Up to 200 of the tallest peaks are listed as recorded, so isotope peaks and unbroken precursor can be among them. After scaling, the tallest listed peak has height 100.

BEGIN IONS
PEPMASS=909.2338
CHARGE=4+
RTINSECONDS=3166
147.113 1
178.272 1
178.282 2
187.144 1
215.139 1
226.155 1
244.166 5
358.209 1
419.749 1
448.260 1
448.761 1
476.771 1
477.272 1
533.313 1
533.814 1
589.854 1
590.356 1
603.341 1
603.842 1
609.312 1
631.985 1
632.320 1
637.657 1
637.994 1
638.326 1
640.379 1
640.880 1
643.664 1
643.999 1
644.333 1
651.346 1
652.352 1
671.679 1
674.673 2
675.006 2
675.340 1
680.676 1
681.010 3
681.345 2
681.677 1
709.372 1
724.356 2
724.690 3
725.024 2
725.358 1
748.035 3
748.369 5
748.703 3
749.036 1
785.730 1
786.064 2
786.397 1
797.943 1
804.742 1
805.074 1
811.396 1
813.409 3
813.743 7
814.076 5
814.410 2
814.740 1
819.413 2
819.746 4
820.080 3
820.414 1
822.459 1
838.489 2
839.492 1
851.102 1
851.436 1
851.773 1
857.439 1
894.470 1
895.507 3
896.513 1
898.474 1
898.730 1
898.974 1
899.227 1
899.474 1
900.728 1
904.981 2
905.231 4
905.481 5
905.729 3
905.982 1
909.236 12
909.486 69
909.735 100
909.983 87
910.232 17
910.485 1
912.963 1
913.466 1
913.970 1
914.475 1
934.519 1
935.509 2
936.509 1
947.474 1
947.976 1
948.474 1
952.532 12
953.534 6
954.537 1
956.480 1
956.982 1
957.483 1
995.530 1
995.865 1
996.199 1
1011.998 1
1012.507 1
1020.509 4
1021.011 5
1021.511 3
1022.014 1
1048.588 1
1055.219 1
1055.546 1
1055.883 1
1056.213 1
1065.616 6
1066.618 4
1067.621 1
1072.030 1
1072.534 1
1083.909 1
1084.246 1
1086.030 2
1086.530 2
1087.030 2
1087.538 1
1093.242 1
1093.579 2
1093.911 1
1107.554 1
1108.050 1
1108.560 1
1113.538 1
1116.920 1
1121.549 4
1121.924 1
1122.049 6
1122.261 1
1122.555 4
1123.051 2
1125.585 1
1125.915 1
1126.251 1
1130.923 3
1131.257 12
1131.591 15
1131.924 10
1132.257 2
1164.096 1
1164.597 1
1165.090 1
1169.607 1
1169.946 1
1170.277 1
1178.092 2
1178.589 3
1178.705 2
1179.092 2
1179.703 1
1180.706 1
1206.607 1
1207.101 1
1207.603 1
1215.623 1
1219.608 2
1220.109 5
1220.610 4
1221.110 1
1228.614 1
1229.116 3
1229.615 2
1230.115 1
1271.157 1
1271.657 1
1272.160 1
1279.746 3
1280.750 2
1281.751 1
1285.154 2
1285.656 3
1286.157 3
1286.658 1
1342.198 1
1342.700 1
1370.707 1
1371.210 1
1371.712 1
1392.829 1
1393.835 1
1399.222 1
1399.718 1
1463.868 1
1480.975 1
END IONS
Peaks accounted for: 147.113 y1; 187.144 int LT-CO; 215.139 int LT; 226.155 y2-H2O; 244.166 y2; 358.209 y3; 419.749 y7++; 448.260 y8++; 448.761 y8++ 13C; 476.771 y9++; 477.272 y9++ 13C; 533.313 y10++; 533.814 y10++ 13C; 589.854 y11++; 590.356 y11++ 13C; 603.341 b10++; 603.842 b10++ 13C; 640.379 y12++; 640.880 y12++ 13C; 651.346 b6; 652.352 b6 13C; 680.676 b18+++; 681.010 b18+++ 13C; 681.345 b18+++ 13C2; 681.677 b18+++ 13C3; 724.356 b19+++; 724.690 b19+++ 13C; 725.024 b19+++ 13C2; 725.358 b19+++ 13C3; 748.035 b20+++; 748.369 b20+++ 13C; 748.703 b20+++ 13C2; 749.036 b20+++ 13C3; 785.730 b21+++; 819.413 b22+++; 819.746 b22+++ 13C; 820.080 b22+++ 13C2; 820.414 b22+++ 13C3; 838.489 y7; 839.492 y7 13C; 895.507 y8; 896.513 y8 13C; 904.981 parent-NH3++++; 905.231 parent-NH3++++ 13C; 905.481 parent-NH3++++ 13C2; 905.729 parent-NH3++++ 13C3; 909.236 parent++++; 912.963 b16++; 913.466 b16++ 13C; 913.970 b16++ 13C2; 914.475 b16++ 13C3; 935.509 y9-NH3; 936.509 y9-NH3 13C; 947.474 b17-H2O++; 947.976 b17-H2O++ 13C; 948.474 b17-H2O++ 13C2; 952.532 y9; 953.534 y9 13C; 954.537 y9 13C2; 956.480 b17++; 956.982 b17++ 13C; 957.483 b17++ 13C2; 1011.998 b18-NH3++; 1012.507 b18-NH3++ 13C; 1020.509 b18++; 1021.011 b18++ 13C; 1021.511 b18++ 13C2; 1022.014 b18++ 13C3; 1048.588 y10-NH3; 1055.219 b29+++; 1055.546 b29+++ 13C; 1055.883 b29+++ 13C2; 1056.213 b29+++ 13C3; 1065.616 y10; 1066.618 y10 13C; 1067.621 y10 13C2; 1086.030 b19++; 1086.530 b19++ 13C; 1087.030 b19++ 13C2; 1087.538 b19++ 13C3; 1121.549 b20++; 1122.049 b20++ 13C; 1122.555 b20++ 13C2; 1123.051 b20++ 13C3; 1130.923 b31+++; 1178.092 b21++; 1178.589 b21++ 13C; 1178.705 y11; 1179.092 b21++ 13C2; 1179.703 y11 13C; 1180.706 y11 13C2; 1206.607 y23-NH3++; 1207.101 y23-NH3++ 13C; 1207.603 y23-NH3++ 13C2; 1219.608 b22-H2O++; 1220.109 b22-NH3++; 1220.610 b22-NH3++ 13C; 1221.110 b22-NH3++ 13C2; 1228.614 b22++; 1229.116 b22++ 13C; 1229.615 b22++ 13C2; 1230.115 b22++ 13C3; 1279.746 y12; 1280.750 y12 13C; 1281.751 y12 13C2; 1285.154 b23++; 1285.656 b23++ 13C; 1286.157 b23++ 13C2; 1286.658 b23++ 13C3; 1392.829 y13; 1393.835 y13 13C; 1463.868 y14
Best candidate: HGLTLERRLEMTGVC[Carbamidomethyl]ASQMALTLLGGPNRLNPK [0.99]
Molecular formula: C154H265N49O46S3 | Share of listed intensity explained: 36% | Bond coverage: 17 of 32 | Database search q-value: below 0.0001

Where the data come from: Species listed for the study: Homo sapiens and Mus musculus. The sample: genotype: JMJD5 catalytically dead mutant. Proteins were subjected to digestion with trypsin. Mass spectrometer: Orbitrap Fusion Lumos. Fragmentation method: HCD.